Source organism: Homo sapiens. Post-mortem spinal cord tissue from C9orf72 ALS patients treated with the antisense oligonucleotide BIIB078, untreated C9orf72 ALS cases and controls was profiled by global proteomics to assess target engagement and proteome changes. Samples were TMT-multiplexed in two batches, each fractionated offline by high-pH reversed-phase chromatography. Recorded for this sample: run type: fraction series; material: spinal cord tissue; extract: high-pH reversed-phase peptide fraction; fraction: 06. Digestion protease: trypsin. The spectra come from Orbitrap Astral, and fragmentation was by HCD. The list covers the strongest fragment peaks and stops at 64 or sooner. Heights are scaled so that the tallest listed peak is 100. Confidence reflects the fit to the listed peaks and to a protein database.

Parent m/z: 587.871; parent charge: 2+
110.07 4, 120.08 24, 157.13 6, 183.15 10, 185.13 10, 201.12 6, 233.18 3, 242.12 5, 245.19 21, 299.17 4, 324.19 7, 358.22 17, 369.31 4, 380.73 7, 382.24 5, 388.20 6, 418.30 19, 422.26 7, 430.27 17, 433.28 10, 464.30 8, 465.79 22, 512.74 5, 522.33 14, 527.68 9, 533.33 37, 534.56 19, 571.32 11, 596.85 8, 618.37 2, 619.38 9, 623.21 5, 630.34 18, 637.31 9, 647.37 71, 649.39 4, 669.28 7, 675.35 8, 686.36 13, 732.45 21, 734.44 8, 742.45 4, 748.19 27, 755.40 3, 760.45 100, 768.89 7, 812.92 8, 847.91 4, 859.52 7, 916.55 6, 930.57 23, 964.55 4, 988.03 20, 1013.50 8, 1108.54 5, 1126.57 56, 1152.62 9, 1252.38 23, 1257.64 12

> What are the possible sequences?
[+304.2071]-LDNLVAIL - 99%

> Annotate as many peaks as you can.
245.19: y2, 418.30: b1, 533.33: b2, 647.37: b3, 760.45: b4, 859.52: b5, 930.57: b6, 630.34: b3-NH3, 742.45: b4-H2O, 619.38: a3

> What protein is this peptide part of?
Transketolase (TKT, P29401), residues 175 to 182.

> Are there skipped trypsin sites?
No.

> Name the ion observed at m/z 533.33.
The peak at m/z 533.33 belongs to b2, i.e. the first 2 residues (LD), charge 1+.